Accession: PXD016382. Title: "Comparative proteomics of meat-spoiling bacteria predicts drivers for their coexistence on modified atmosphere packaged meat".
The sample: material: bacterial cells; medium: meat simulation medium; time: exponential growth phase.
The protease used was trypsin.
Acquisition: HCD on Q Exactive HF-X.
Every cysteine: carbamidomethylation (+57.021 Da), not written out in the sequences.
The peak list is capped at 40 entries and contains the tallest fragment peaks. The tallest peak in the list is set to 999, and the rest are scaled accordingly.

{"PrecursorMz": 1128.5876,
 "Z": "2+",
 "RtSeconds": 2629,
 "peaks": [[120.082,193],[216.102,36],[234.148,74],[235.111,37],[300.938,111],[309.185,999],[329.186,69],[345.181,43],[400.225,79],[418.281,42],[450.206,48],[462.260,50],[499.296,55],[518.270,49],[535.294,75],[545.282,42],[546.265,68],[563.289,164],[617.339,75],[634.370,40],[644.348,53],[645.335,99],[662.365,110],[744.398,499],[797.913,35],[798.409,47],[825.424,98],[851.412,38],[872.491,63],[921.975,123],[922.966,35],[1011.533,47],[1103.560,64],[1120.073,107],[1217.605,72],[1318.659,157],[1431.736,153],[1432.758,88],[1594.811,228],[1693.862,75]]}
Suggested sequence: YATNLVYLTNCAKPGQVESK
Estimated probability: 0.99
Modifications: only the fixed ones
Molecular formula: C99H158N26O32S
Monoisotopic mass: 2255.1256 Da
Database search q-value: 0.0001
Protein match: Probable potassium transport system protein Kup (kup, A0AAW8RI93)
Protein positions: 488-507
Protein's organism: Carnobacterium divergens
Neutral mass: 2255.161 Da
Order not shown by the fragments: Y1-A2, T3-N4, C11-A12, P14-Q16, V17-E18, S19-K20
Peak assignments: [(744.398, "y7"), (1594.811, "y14"), (563.289, "b5"), (1318.659, "y12"), (1431.736, "y13"), (662.365, "b6"), (1120.073, "precursor-17(2+)"), (645.335, "b6-17"), (825.424, "b7"), (400.225, "internal ATNL"), (1693.862, "y15"), (535.294, "a5"), (234.148, "y2"), (1217.605, "y11"), (329.186, "internal TNL"), (546.265, "b5-17"), (1103.560, "y10"), (872.491, "y8"), (644.348, "b6-18"), (462.260, "y4"), (450.206, "b4"), (798.409, "y14(2+) M+1"), (1011.533, "y18(2+)"), (345.181, "y3-18"), (545.282, "b5-18"), (235.111, "b2"), (216.102, "internal TN"), (797.913, "y14(2+)")]